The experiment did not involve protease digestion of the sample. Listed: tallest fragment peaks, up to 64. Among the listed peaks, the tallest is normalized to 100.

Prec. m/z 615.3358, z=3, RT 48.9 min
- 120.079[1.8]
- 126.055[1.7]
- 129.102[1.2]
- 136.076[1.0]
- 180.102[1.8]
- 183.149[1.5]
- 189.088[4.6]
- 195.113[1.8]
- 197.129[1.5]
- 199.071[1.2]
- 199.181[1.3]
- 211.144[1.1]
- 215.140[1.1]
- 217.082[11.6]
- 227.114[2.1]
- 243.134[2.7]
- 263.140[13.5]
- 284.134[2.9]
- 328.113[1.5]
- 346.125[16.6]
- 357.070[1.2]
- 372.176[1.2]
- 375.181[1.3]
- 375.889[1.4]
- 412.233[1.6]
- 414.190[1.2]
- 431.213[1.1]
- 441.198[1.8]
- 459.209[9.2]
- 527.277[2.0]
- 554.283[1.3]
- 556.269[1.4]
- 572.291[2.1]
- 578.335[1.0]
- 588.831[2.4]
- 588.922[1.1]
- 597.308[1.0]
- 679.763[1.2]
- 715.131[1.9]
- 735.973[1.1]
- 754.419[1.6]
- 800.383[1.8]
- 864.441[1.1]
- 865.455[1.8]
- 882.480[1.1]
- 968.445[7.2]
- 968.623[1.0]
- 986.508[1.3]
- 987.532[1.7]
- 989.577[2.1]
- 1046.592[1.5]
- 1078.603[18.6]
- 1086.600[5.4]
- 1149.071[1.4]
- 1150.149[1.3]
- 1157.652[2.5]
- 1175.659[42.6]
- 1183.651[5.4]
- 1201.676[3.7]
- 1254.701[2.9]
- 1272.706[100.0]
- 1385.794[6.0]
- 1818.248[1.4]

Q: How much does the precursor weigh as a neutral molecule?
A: First m/z − 1.00728, then × 3: 1842.986 Da.

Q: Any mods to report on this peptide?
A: No modification to report.

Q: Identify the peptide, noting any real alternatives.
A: SEELLPPPVQTQIKGHA
P(correct): 99%
Other possibilities: none in contention

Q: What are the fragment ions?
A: [(227.114, "y_2"), (284.134, "y_3"), (412.233, "y_4"), (754.419, "y_7"), (882.480, "y_8"), (1078.603, "y_10"), (1175.659, "y_11"), (1272.706, "y_12"), (1385.794, "y_13"), (217.082, "b_2"), (346.125, "b_3"), (459.209, "b_4"), (572.291, "b_5"), (865.455, "y_8-NH3"), (1157.652, "y_11-H2O"), (1254.701, "y_12-H2O"), (199.071, "b_2-H2O"), (328.113, "b_3-H2O"), (441.198, "b_4-H2O"), (554.283, "b_5-H2O"), (189.088, "a_2"), (431.213, "a_4"), (183.149, "internal LP-CO"), (195.113, "internal PP"), (197.129, "internal PV"), (211.144, "internal LP"), (215.140, "internal EL-CO"), (243.134, "internal EL"), (372.176, "internal EEL")]